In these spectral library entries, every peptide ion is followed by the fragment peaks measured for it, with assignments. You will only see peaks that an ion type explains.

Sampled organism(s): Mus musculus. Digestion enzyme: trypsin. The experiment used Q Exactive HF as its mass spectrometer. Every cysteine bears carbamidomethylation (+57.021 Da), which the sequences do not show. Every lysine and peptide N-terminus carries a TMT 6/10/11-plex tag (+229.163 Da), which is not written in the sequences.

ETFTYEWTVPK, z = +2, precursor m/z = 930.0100
  [473.33]=1000 <y2+>
  [230.17]=664 <cleaved tag>
  [1000.48]=341 <b6+>
  [708.38]=236 <b4+>
  [359.21]=227 <b1+>
  [376.28]=215 <y1+>
  [460.26]=197 <b2+>
  [607.33]=170 <b3+>
  [871.44]=142 <b5+>
  [331.22]=130 <a1+>
  [120.08]=95 <F immonium>
  [579.33]=94 <a3+>
  [690.37]=88 <b4-H2O+>
  [159.09]=87 <W immonium>
  [136.08]=77 <Y immonium>
  [972.49]=73 <a6+>
  [1186.56]=73 <b7+>
  [1269.60]=71 <b8-H2O+>
  [572.40]=68 <y3+>
  [843.45]=65 <a5+>
  [432.27]=61 <a2+>
  [680.38]=57 <a4+>
  [853.43]=56 <b5-H2O+>
  [1287.61]=50 <b8+>
  [1158.57]=49 <a7+>
  [673.45]=42 <y4+>
  [293.11]=31 <internal YE>
Chance of being right: 99%

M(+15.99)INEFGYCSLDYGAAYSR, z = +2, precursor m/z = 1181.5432
  [787.37]=1000 <y7+>
  [230.17]=816 <cleaved tag>
  [136.08]=358 <Y immonium>
  [669.38]=343 <b4-CH4SO+>
  [175.12]=284 <y1+>
  [540.34]=260 <b3-CH4SO+>
  [426.29]=180 <b2-CH4SO+>
  [873.47]=179 <b6-CH4SO+>
  [377.21]=158 <b1+>
  [816.44]=150 <b5-CH4SO+>
  [245.12]=124 <y2-NH3+>
  [408.19]=118 <y3-NH3+>
  [624.31]=100 <y6+>
  [1036.53]=100 <b7-CH4SO+>
  [158.09]=94 <y1-NH3+>
  [1483.63]=88 <y13+ iso1>
  [262.15]=80 <y2+>
  [476.18]=79 <internal CSLD>
  [1630.71]=78 <y14+ iso1>
  [292.13]=75 <internal YGA>
  [112.09]=73 <R-NH3 immonium>
  [496.25]=73 <y4+>
  [1482.64]=72 <y13+>
  [425.21]=71 <y3+>
  [363.17]=67 <internal YGAA>
  [1629.70]=63 <y14+>
  [902.40]=62 <y8+>
Chance of being right: 99%

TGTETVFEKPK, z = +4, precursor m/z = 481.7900
  [230.17]=1000 <cleaved tag>
  [473.33]=795 <y2+>
  [553.85]=654 <y5++>
  [618.33]=580 <b4+>
  [120.08]=538 <F immonium>
  [489.29]=381 <b3+>
  [719.38]=375 <b5+>
  [701.37]=356 <b5-H2O+>
  [376.28]=305 <y1+>
  [590.34]=224 <a4+>
  [415.80]=203 <y3++>
  [102.06]=186 <E immonium>
  [471.28]=172 <b3-H2O+>
  [487.31]=144 <internal EK>
  [634.38]=130 <internal FEK>
  [388.24]=126 <b2+>
  [691.38]=126 <a5+>
  [603.39]=104 <y6++>
  [461.29]=103 <a3+>
  [331.22]=81 <b1+>
  [455.32]=77 <y2-H2O+>
  [237.17]=72 <y2++>
  [818.45]=57 <b6+>
Chance of being right: 99%

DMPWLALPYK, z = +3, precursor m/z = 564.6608
  [759.37]=1000 <b4+>
  [476.24]=782 <b2+>
  [636.39]=763 <y3+>
  [376.28]=700 <y1+>
  [539.34]=554 <y2+>
  [230.17]=537 <cleaved tag>
  [731.38]=508 <a4+>
  [345.20]=420 <b1+>
  [573.29]=287 <b3+>
  [872.46]=228 <b5+>
  [448.24]=183 <a2+>
  [844.46]=164 <a5+>
  [136.08]=139 <Y immonium>
  [318.70]=122 <y3++>
  [943.49]=105 <b6+>
  [284.14]=84 <internal PW>
  [159.09]=76 <W immonium>
Chance of being right: 99%

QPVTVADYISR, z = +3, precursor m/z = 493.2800
  [358.23]=1000 <b1+>
  [538.30]=337 <y4+>
  [136.08]=309 <Y immonium>
  [230.17]=303 <cleaved tag>
  [637.39]=223 <b4-H2O+>
  [330.23]=199 <a1+>
  [724.37]=183 <y6+>
  [655.40]=180 <b4+>
  [175.12]=162 <y1+>
  [653.33]=161 <y5+>
  [554.35]=160 <b3+>
  [173.13]=107 <internal VT-CO>
  [245.12]=99 <y2-NH3+>
  [262.15]=90 <y2+>
  [375.24]=84 <y3+>
  [526.36]=82 <a3+>
  [350.13]=81 <internal ADY>
  [201.12]=77 <internal VT>
  [251.10]=76 <internal DY-CO>
  [924.48]=72 <y8+>
  [357.23]=68 <y3-H2O+>
  [455.28]=65 <b2+>
  [823.43]=58 <y7+>
  [158.09]=48 <y1-NH3+>
  [279.10]=48 <internal DY>
Chance of being right: 99%

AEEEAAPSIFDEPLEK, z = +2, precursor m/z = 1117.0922
  [230.17]=1000 <cleaved tag>
  [759.37]=710 <b5+>
  [688.34]=678 <b4+>
  [715.46]=545 <y4+>
  [830.41]=510 <b6+>
  [376.28]=436 <y1+>
  [559.29]=256 <b3+>
  [430.25]=236 <b2+>
  [660.34]=198 <a4+>
  [505.32]=176 <y2+>
  [731.38]=174 <a5+>
  [844.50]=167 <y5+>
  [301.21]=156 <b1+>
  [802.42]=125 <a6+>
  [531.30]=124 <a3+>
  [273.21]=123 <a1+>
  [120.08]=106 <F immonium>
  [402.26]=106 <a2+>
  [826.49]=101 <y5-H2O+>
  [1403.77]=92 <y10+>
  [1014.50]=84 <b8+>
  [1106.60]=76 <y7+>
  [959.53]=69 <y6+>
  [185.09]=60 <internal PS>
  [167.08]=54 <internal PS-H2O>
  [1389.67]=52 <b11+>
Chance of being right: 99%